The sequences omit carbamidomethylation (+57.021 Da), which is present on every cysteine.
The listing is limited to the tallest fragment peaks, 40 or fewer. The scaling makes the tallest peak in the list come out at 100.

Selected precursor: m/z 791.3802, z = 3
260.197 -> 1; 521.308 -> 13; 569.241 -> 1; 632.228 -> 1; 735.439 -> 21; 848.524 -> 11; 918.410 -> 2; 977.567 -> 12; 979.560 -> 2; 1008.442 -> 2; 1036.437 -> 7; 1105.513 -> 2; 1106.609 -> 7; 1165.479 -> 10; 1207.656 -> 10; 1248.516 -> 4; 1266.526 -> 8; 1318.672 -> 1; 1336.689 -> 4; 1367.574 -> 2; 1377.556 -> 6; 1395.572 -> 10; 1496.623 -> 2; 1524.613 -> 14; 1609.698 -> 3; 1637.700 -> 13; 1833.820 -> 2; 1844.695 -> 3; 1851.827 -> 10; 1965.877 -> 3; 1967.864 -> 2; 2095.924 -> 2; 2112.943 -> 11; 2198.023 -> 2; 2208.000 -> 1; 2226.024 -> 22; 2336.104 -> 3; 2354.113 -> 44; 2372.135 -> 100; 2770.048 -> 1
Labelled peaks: 260.197 y(2); 521.308 y(4); 735.439 y(5); 848.524 y(6); 977.567 y(7); 1106.609 y(8); 1207.656 y(9); 1336.689 y(10); 632.228 b(5); 1036.437 b(9); 1165.479 b(10); 1266.526 b(11); 1395.572 b(12); 1524.613 b(13); 1637.700 b(14); 1851.827 b(15); 1965.877 b(16); 2112.943 b(17); 2226.024 b(18); 1248.516 b(11)-H2O; 1377.556 b(12)-H2O; 1833.820 b(15)-H2O; 2095.924 b(17)-NH3; 2208.000 b(18)-H2O; 1008.442 a(9); 1367.574 a(12); 1496.623 a(13); 1609.698 a(14); 2198.023 a(18); 2372.135 prec
Peptide candidates: {"YDTDHSGFIETEELK(hib)NFLK": "90%"}
Mass error: -1.3 ppm; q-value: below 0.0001; From protein: Calbindin (Calb1, P12658); Taxon: Mus musculus; Precursor neutral mass: 2371.119 Da; Stretches of unproven order: Y1-H5, S6-I9

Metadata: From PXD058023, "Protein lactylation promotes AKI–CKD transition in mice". Species of origin: Mus musculus. Recorded for this sample: material: kidney. Digestion: trypsin. MS/MS acquired on timsTOF Pro. Peaks come from MaxQuant's processed lists, in which most multiply charged fragments are given as 1+.